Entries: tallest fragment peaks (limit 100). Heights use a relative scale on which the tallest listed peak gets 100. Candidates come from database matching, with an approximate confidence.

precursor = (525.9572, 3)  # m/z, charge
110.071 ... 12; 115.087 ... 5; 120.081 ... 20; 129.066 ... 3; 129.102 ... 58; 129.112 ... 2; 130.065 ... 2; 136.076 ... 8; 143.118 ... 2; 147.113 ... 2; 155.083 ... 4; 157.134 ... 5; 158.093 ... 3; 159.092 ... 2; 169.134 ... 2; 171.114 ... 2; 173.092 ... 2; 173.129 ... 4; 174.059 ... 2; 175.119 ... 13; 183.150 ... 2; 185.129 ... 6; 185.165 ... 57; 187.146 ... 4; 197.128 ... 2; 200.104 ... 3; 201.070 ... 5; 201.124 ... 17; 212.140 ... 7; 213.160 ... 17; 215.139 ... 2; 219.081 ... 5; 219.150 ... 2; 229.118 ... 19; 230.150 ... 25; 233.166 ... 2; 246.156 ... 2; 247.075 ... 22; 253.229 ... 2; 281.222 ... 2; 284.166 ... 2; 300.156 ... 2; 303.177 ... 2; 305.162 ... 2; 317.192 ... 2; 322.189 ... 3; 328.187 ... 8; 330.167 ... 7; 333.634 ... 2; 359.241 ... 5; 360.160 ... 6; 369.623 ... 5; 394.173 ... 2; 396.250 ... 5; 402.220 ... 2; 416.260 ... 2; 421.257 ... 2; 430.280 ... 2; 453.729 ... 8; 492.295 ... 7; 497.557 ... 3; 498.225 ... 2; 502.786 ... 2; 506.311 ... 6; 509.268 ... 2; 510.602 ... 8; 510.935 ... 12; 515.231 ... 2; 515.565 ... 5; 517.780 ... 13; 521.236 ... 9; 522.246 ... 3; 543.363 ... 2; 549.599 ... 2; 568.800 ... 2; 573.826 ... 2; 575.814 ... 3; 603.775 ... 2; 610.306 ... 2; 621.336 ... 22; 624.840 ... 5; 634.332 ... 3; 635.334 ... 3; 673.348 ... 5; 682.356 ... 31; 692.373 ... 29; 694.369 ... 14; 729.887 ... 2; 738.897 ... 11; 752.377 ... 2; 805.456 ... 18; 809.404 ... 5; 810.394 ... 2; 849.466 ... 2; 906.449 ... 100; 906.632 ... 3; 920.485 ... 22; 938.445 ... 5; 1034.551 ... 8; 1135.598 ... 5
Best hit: VLDLTKPDGMFLAR
Estimated confidence: near certain, 99%
Mods: none; Elemental formula: C71H118N18O20S; Mass error: +0.5 ppm; Intensity explained: 58%; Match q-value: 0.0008; Protein match: Polysaccharide export protein (Pden_1559, A1B2B5); Protein positions: 337-350; Precursor neutral mass: 1574.850 Da
Assignments: [(120.081, "immonium F"), (129.112, "immonium R"), (157.134, "LA-CO internal"), (158.093, "y(1)-NH3"), (175.119, "y(1)"), (185.129, "LA internal"), (185.165, "a(2)"), (187.146, "LT-CO internal"), (197.128, "LT-H2O internal"), (201.124, "LD-CO internal"), (212.140, "TK-H2O internal"), (213.160, "b(2)"), (215.139, "LT internal"), (229.118, "LD internal"), (230.150, "TK internal"), (246.156, "y(2)"), (328.187, "b(3)"), (330.167, "DLT internal"), (359.241, "y(3)"), (453.729, "y(8) 2+"), (506.311, "y(4)"), (509.268, "y(9)-NH3 2+"), (517.780, "y(9) 2+"), (624.840, "y(11) 2+"), (673.348, "y(12)-H2O 2+"), (682.356, "y(12) 2+"), (692.373, "b(13)-H2O 2+"), (694.369, "y(6)"), (729.887, "y(13)-H2O 2+"), (738.897, "y(13) 2+"), (809.404, "y(7)"), (906.449, "y(8)"), (1034.551, "y(9)"), (1135.598, "y(10)")]

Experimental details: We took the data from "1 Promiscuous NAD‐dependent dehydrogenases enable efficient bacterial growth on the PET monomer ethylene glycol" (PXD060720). The sample under study is from Paracoccus denitrificans SD1. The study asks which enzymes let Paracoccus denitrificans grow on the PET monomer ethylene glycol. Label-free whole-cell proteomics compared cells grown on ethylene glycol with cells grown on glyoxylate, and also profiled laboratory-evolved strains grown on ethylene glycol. The sample: material: cells. Enzymatic digestion was performed using trypsin. Acquisition details: instrument Orbitrap Exploris 480, fragmentation HCD.